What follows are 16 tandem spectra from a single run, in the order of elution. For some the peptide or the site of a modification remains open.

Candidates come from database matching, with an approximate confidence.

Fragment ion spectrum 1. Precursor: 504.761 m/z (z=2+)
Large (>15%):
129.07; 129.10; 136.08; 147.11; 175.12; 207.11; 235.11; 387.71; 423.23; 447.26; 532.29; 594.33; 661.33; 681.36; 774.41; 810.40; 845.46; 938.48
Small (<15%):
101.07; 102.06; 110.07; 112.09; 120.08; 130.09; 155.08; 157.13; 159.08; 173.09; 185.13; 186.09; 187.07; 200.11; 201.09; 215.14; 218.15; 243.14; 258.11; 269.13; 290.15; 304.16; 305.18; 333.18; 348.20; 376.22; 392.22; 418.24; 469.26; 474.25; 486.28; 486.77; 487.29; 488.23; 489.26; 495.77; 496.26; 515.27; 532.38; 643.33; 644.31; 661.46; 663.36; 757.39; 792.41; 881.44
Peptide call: YALENKDR [0.99]
Formula: C43H69N13O15
Matched intensity: 56%
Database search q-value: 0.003
Peak labels: y(1) +R 175.12, y(2) +D 290.15, y(3) +K 418.24, y(4) +N 532.29, y(5) +E 661.33, y(6) +L 774.41, y(6) 2+ 387.71, y(7) +A 845.46, y(7) 2+ 423.23, b(2) +YA 235.11, y(6)-NH3 757.39, a(2) 207.11, int. AL-CO 157.13, int. AL 185.13, int. LE-CO 215.14, int. LE 243.14, immonium E 102.06, immonium R-NH3 112.09, immonium Y 136.08

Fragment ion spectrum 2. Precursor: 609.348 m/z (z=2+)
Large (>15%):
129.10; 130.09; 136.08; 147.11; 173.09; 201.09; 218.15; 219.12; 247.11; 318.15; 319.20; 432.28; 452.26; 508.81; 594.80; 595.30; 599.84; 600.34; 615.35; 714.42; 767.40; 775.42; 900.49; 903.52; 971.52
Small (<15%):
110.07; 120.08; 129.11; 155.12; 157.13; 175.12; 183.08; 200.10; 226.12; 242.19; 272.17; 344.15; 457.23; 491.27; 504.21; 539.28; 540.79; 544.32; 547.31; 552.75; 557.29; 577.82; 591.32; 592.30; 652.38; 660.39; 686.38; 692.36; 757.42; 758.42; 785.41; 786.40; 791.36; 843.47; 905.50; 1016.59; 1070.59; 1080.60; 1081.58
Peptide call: EAIKDIDLTAK isolated at M+1 [0.99]
Formula: C53H93N13O19
Matched intensity: 54%
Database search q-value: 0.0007
Peak labels: y(1) +K 147.11, y(2) +A 218.15, y(3) +T 319.20, y(4) +L 432.28, y(5) +D 547.31, y(6) +I 660.39, y(7) +D 775.42, y(8) +K 903.52, y(8) 2+ 452.26, y(9) +I 1016.59, y(9) 2+ 508.81, y(10) 2+ +A 544.32, b(2) +EA 201.09, b(5) +IKD 557.29, b(7) +ID 785.41, b(10) +LTA 1070.59, y(1)-H2O 129.10, y(1)-NH3 130.09, y(7)-H2O 757.42, b(2)-H2O 183.08, b(5)-H2O 539.28, b(6)-H2O 652.38, b(7)-H2O 767.40, b(9)-H2O 2+ 491.27, a(2) 173.09, precursor-H2O 2+ 599.84, int. DID 344.15, int. DIDL 457.23, precursor-H2O 2+ iso1 600.34, y(7)-H2O iso1 758.42

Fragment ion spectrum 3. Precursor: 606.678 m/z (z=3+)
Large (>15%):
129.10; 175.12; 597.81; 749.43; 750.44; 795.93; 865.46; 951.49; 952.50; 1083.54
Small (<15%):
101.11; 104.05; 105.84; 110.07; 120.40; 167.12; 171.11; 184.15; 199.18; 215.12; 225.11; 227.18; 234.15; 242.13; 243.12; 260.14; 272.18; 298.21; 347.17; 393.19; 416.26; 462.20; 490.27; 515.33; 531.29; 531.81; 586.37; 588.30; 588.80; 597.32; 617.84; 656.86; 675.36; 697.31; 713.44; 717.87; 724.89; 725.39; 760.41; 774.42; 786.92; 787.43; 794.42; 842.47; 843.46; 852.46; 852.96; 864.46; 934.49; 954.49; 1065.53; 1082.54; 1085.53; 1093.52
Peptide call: ILAAVDGDYRPTTIRR isolated at M+1 [0.99]
Formula: C79H133N25O24
Matched intensity: 17%
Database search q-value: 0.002
Peak labels: y(1) +R 175.12, y(8) 2+ 531.81, y(10) 2+ +GD 617.84, y(11) 2+ +D 675.36, y(12) 2+ +V 724.89, y(13) 2+ +A 760.41, y(14) 2+ +A 795.93, y(15) 2+ +L 852.46, b(2) +IL 227.18, b(3) +A 298.21, y(14)-H2O 2+ 786.92, y(15)-H2O 2+ 843.46, a(2) 199.18, y(14)-H2O 2+ iso1 787.43, y(15) 2+ iso1 852.96

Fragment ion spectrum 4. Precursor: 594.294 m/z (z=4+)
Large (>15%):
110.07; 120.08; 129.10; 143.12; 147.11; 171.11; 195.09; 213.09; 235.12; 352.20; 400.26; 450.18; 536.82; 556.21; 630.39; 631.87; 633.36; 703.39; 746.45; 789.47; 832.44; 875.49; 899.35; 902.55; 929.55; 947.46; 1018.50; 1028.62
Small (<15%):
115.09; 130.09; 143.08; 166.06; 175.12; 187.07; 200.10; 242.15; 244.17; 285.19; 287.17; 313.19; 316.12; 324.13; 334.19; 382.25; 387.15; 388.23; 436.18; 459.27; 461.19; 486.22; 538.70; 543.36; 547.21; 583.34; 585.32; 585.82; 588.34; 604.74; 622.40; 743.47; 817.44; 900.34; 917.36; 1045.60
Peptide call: GHEHHDGEPDPHVWLSPSLVK isolated at M+1 [0.99]
Formula: C106H153N31O32
Matched intensity: 34%
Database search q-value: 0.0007
Peak labels: y(1) +K 147.11, y(5) 543.36, y(6) +S 630.39, y(7) +L 743.47, y(8) +W 929.55, y(9) +V 1028.62, y(10) 2+ +H 583.34, y(11) 2+ +P 631.87, b(2) +GH 195.09, b(3) +E 324.13, b(4) +H 461.19, b(8) 899.35, b(8) 2+ 450.18, b(10) 2+ +PD 556.21, b(11) 2+ +P 604.74, y(1)-H2O 129.10, y(1)-NH3 130.09, b(10)-H2O 2+ 547.21, int. PHV 334.19, immonium H 110.07

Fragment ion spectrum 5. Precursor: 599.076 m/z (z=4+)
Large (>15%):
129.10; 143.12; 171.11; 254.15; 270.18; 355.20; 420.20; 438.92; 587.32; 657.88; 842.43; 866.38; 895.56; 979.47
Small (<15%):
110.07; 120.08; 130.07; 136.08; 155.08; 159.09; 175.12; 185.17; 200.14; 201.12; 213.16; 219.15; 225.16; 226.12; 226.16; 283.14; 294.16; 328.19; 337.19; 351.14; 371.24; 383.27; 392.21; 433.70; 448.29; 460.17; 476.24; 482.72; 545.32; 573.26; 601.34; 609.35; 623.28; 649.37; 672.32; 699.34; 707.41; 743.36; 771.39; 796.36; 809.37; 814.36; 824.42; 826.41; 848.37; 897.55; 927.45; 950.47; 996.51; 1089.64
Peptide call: EVHEQWGIVPQGHPWLKPVR isolated at M+1 [0.99]
Formula: C112H166N32O27
Matched intensity: 62%
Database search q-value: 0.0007
Peak labels: y(1) +R 175.12, y(3) +PV 371.24, y(7) 895.56, y(7) 2+ 448.29, y(9) +GH 1089.64, y(9) 2+ 545.32, y(10) 2+ +Q 609.35, y(11) 2+ +P 657.88, y(11) 3+ 438.92, y(12) 2+ +V 707.41, b(5) 623.28, b(6) +W 809.37, b(7) +G 866.38, b(7) 2+ 433.70, b(8) +I 979.47, y(11)-NH3 2+ 649.37, b(7)-H2O 848.37, b(12)-NH3 2+ 672.32, a(2) 201.12, int. GI-CO 143.12, int. GI 171.11, int. IV-CO 185.17, int. IV 213.16, int. PQ 226.12, int. KP 226.16, int. GIV 270.18, int. PQG 283.14, int. PQGH 420.20, immonium H 110.07, immonium W 159.09

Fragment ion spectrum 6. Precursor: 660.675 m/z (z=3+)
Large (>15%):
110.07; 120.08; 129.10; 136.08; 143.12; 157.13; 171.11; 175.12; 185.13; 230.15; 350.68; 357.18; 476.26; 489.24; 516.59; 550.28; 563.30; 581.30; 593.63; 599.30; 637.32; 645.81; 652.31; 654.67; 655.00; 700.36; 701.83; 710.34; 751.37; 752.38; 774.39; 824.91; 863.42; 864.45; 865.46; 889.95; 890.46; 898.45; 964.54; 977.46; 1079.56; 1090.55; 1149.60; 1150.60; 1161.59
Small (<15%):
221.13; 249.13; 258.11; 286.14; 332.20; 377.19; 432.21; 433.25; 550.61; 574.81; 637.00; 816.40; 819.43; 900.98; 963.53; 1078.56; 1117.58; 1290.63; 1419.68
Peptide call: ALFTKEEALNYHSVW(+15.99)R [0.90]
Formula: C91H134N24O26
Matched intensity: 65%
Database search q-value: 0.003
Peak labels: y(1) +R 175.12, y(2) +W(+15.99) 377.19, y(3) +V 476.26, y(4) +S 563.30, y(5) +H 700.36, y(5) 2+ 350.68, y(6) +Y 863.42, y(6) 2+ 432.21, y(7) +N 977.46, y(7) 2+ 489.24, y(8) +L 1090.55, y(9) +A 1161.59, y(9) 2+ 581.30, y(10) +E 1290.63, y(10) 2+ 645.81, y(11) +E 1419.68, y(11) 2+ 710.34, y(12) 2+ +K 774.39, y(13) 2+ +T 824.91, y(13) 3+ 550.28, y(14) 2+ +F 898.45, y(14) 3+ 599.30, y(15) 3+ +L 637.00, b(2) +AL 185.13, b(3) +F 332.20, b(4) +T 433.25, b(7) +KEE 819.43, y(13)-NH3 2+ 816.40, a(2) 157.13, precursor-H2O 3+ 654.67, precursor-NH3 3+ 655.00, int. FT-CO 221.13, int. TK 230.15, int. FT 249.13, immonium H 110.07, immonium F 120.08, immonium Y 136.08, y(15) 3+ iso1 637.32

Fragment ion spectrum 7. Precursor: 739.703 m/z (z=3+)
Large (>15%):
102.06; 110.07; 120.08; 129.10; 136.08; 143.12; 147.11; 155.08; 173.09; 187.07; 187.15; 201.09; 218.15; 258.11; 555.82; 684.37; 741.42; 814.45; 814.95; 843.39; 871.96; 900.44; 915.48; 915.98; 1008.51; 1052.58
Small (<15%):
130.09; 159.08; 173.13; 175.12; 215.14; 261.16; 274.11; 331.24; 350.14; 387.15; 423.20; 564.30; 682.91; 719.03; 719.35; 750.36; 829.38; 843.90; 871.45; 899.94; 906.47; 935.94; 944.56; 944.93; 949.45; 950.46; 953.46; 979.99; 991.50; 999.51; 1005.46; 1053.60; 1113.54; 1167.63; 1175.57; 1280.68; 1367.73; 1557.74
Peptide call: AEGESDFLSLDAVEREHIAK isolated at M+1 [0.99]
Formula: C95H150N26O35
Matched intensity: 67%
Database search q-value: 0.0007
Peak labels: y(1) +K 147.11, y(2) +A 218.15, y(3) +I 331.24, y(9) 1052.58, y(10) +D 1167.63, y(11) +L 1280.68, y(12) +S 1367.73, y(12) 2+ 684.37, y(14) 2+ +FL 814.45, y(15) 2+ +D 871.96, y(16) 2+ +S 915.48, y(17) 2+ +E 979.99, y(18) 2+ +G 1008.51, b(2) +AE 201.09, b(3) +G 258.11, b(4) +E 387.15, y(1)-H2O 129.10, y(1)-NH3 130.09, y(16)-H2O 2+ 906.47, y(18)-H2O 2+ 999.51, a(2) 173.09, int. EG-CO 159.08, int. EG 187.07, int. GES 274.11, int. SDF 350.14, immonium E 102.06, immonium H 110.07, immonium F 120.08, y(14) 2+ iso1 814.95, y(16) 2+ iso1 915.98

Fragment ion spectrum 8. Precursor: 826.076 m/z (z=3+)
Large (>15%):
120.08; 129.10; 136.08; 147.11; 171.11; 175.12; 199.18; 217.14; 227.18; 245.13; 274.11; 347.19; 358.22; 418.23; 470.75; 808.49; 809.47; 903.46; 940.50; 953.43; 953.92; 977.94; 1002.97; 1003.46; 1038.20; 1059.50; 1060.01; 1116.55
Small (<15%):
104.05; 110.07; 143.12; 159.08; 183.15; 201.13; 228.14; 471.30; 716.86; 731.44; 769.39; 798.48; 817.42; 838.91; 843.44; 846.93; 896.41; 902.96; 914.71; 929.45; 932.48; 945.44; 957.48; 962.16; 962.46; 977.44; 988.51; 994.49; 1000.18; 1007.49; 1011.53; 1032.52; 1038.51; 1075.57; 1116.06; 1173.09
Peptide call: MIILVDDEDREN(+0.98)EGDLTVAAEK [0.85]; or MIILVDDEDRENEGDLTVAAEK isolated at M+1 [0.05]
Either deamidation, or the instrument picked a heavier isotope.
Formula: C103H170N26O42S
Matched intensity: 58%
Peak labels under the best match: y(1) +K 147.11, y(3) +AE 347.19, y(4) +A 418.23, y(7) +LTV 731.44, y(10) +EGD 1032.52, y(13) 2+ +REN(+0.98) 716.86, y(15) 2+ +ED 838.91, y(16) 2+ +D 896.41, y(17) 2+ +D 953.92, y(18) 2+ +V 1003.46, y(19) 2+ +L 1060.01, y(20) 2+ +I 1116.55, y(21) 2+ +I 1173.09, b(2) +MI 245.13, b(3) +I 358.22, b(4) +L 471.30, b(8) 929.45, y(1)-H2O 129.10, a(2) 217.14, int. VA-CO 143.12, int. VA 171.11, int. II-CO 199.18, int. TV 201.13, int. II 227.18, immonium M 104.05

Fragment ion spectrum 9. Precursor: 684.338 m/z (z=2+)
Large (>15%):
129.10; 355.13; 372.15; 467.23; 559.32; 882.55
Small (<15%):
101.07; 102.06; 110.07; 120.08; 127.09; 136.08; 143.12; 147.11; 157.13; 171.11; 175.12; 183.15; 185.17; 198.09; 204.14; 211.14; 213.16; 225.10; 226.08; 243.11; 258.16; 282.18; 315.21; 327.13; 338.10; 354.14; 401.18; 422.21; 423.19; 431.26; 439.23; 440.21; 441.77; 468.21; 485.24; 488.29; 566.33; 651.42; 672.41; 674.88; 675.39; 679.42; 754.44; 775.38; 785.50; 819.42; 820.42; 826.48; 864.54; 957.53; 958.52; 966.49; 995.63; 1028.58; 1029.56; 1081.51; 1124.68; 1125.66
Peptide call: VWDFGYQQAPR isolated at M+1 [0.65]; or something else [0.35]
Peak labels: y(1) +R 175.12, y(7) 819.42, y(8) +F 966.49, y(9) +D 1081.51, b(3) +VWD 401.18, a(2) 258.16, immonium Q 101.07, immonium F 120.08, immonium Y 136.08

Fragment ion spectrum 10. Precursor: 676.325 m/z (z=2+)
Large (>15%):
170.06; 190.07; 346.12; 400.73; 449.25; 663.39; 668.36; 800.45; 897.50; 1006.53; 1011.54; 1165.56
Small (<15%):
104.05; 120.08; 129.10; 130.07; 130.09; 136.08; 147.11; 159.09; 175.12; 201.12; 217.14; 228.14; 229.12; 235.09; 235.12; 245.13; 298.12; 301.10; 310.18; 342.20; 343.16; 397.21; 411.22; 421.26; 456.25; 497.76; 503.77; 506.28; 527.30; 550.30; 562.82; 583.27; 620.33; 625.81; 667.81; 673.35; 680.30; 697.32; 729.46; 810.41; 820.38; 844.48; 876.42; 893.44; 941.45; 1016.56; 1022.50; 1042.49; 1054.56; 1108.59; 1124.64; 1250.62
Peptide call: not identified

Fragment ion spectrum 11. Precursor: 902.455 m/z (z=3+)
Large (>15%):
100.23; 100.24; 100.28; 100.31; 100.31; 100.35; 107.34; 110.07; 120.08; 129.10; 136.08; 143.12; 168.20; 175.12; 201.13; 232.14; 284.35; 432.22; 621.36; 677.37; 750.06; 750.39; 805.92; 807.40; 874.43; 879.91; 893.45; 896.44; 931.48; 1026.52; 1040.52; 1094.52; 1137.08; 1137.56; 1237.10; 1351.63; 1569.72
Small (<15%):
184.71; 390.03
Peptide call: NGVADRVTVVRADAADYLEAADAEGR isolated at M+1 [0.60]; or something else [0.40]
Peak labels: y(1) +R 175.12, y(2) +G 232.14, y(4) +AE 432.22, y(10) 1094.52, y(13) +AAD 1351.63, b(13) 2+ 677.37, b(16) 2+ +AAD 805.92, b(22) 2+ 1137.08, b(24) 2+ +AE 1237.10, precursor-NH3 3+ 896.44, immonium Y 136.08

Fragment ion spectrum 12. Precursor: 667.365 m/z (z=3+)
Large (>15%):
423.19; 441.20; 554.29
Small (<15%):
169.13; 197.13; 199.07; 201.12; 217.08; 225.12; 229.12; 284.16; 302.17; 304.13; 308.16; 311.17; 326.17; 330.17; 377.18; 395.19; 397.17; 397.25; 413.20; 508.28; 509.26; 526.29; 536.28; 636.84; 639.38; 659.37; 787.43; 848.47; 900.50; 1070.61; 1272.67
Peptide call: VGM(+15.99)PVNLSDGLLQFHVTR isolated at M+1 [0.85]; or something else [0.15]
Formula: C88H143N25O26S
Matched intensity: 6%
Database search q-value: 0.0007
Peak labels: y(5) 659.37, y(6) +Q 787.43, y(7) +L 900.50, y(9) +GL 1070.61, y(11) +SD 1272.67, y(11) 2+ 636.84, y(15) 2+ 848.47, b(3) +VGM(+15.99) 304.13

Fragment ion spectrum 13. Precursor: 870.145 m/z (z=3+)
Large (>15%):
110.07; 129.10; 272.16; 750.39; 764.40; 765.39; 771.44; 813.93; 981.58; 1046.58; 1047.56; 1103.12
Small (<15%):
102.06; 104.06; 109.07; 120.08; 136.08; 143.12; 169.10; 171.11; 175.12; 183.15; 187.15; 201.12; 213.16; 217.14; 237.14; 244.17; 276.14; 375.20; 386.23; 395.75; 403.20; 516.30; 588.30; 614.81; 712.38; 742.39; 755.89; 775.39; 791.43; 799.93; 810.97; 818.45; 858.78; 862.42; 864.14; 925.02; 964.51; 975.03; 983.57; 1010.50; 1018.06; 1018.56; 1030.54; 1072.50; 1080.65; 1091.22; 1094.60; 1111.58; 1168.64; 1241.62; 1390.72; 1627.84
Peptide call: TGLMIGSVNDRFVHVPLPLVTGER isolated at M+1 [0.90]
Formula: C116H191N33O33S
Matched intensity: 67%
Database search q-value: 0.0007
Peak labels: y(1) +R 175.12, y(7) 771.44, y(7) 2+ 386.23, y(9) +PL 981.58, y(10) +V 1080.65, y(16) 2+ 925.02, y(18) 2+ +SV 1018.06, y(19) 2+ +G 1046.58, y(20) 2+ +I 1103.12, y(21) 2+ +M 1168.64, b(3) +TGL 272.16, b(4) +M 403.20, b(5) +I 516.30, b(13) 1390.72, b(14) 2+ +H 764.40, b(15) 2+ +V 813.93, y(20)-NH3 2+ 1094.60, b(14)-NH3 2+ 755.89, a(3) 244.17, precursor-NH3 3+ 864.14, int. GL-CO 143.12, int. GL 171.11, int. VT 201.12, int. LV 213.16, int. VH 237.14, immonium E 102.06, immonium M 104.06, immonium H 110.07, immonium F 120.08, y(18) 2+ iso1 1018.56

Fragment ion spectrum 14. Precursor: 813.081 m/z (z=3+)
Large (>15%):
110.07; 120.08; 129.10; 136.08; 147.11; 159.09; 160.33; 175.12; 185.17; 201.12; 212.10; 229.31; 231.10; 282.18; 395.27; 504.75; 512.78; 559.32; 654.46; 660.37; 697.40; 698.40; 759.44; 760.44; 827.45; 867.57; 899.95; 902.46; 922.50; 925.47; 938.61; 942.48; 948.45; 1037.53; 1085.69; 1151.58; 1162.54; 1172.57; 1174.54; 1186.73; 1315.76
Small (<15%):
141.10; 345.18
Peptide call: SRMPLIEDTEINDYVTGLVDR isolated at M+1 [0.99]
Formula: C104H170N28O37S
Matched intensity: 36%
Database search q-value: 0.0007
Peak labels: y(1) +R 175.12, y(5) 559.32, y(6) +T 660.37, y(7) +V 759.44, y(8) +Y 922.50, y(9) +D 1037.53, y(10) +N 1151.58, b(6) 698.40, b(7) +E 827.45, b(8) +D 942.48, b(10) +TE 1172.57, immonium Y 136.08

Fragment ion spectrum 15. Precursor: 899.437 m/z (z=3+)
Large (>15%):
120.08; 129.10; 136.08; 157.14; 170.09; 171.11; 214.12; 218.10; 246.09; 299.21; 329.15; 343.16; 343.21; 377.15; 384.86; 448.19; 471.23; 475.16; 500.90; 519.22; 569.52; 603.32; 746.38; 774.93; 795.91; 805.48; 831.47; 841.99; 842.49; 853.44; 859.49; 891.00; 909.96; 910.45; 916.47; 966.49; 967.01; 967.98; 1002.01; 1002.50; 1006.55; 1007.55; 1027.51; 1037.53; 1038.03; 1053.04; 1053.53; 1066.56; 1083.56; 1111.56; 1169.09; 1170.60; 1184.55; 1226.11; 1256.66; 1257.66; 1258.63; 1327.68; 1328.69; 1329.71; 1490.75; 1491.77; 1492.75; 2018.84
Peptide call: NMNDFAAINDVYASYFQKPYPAR isolated at M+1 [0.95]
Formula: C123H175N31O36S
Matched intensity: 39%
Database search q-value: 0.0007
Peak labels: y(3) +PAR 343.21, y(5) +PY 603.32, y(8) +FQK 1006.55, y(10) +SY 1256.66, y(11) +A 1327.68, y(12) +Y 1490.75, y(16) 2+ 966.49, y(17) 2+ +A 1002.01, y(18) 2+ +A 1037.53, b(2) +NM 246.09, b(4) +ND 475.16, a(2) 218.10, int. NDV 329.15, int. IND 343.16, int. NDFA 448.19, immonium F 120.08, immonium Y 136.08, y(8) iso1 1007.55, y(18) 2+ iso1 1038.03, y(10) iso1 1257.66, y(11) iso1 1328.69

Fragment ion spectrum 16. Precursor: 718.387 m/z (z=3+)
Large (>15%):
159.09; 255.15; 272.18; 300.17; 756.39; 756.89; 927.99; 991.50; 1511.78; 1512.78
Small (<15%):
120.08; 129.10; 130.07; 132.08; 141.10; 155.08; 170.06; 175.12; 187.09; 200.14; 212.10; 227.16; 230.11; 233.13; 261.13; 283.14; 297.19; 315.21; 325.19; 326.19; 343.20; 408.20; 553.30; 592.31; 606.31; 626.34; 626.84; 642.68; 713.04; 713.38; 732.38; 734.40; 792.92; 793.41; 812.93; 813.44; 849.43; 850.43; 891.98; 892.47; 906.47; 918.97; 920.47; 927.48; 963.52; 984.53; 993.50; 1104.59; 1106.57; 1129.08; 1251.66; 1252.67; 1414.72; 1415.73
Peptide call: WIAGTIPYFIAADKGGMVSR [0.99]
Formula: C100H153N25O26S
Matched intensity: 50%
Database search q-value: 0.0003
Peak labels: y(1) +R 175.12, y(6) 606.31, y(7) +K 734.40, y(8) +D 849.43, y(9) +A 920.47, y(10) +A 991.50, y(11) +I 1104.59, y(12) +F 1251.66, y(12) 2+ 626.34, y(13) +Y 1414.72, y(14) +P 1511.78, y(14) 2+ 756.39, y(15) 2+ +I 812.93, y(17) 2+ +GT 891.98, y(18) 2+ +A 927.48, b(2) +WI 300.17, y(18)-NH3 2+ 918.97, a(2) 272.18, int. AGT-H2O 212.10, int. AGT 230.11, int. PY-CO 233.13, int. PY 261.13, int. IAGT 343.20, int. PYF 408.20, int. PYFIA 592.31, immonium F 120.08, immonium W 159.09, y(12) 2+ iso1 626.84, y(13) iso1 1415.73

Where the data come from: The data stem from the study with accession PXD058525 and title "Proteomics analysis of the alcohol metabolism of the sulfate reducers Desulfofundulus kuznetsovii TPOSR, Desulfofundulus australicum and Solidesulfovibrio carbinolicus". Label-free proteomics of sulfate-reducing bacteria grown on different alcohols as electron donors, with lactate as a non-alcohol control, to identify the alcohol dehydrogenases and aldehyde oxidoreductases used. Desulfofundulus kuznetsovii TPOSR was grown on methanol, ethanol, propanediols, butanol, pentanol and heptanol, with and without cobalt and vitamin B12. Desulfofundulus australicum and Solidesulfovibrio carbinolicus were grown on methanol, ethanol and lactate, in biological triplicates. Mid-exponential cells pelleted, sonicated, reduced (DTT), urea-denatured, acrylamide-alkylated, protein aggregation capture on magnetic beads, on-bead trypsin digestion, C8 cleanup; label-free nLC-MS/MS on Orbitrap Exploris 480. The sample: material: cells; genotype: wild type; treatment: electron donor: methanol; dose: 20 mM; medium: sulfate basal medium with cobalt and vitamin B12; time: mid-exponential phase. For digestion, trypsin was used. MS/MS on Orbitrap Exploris 480, fragmentation by HCD.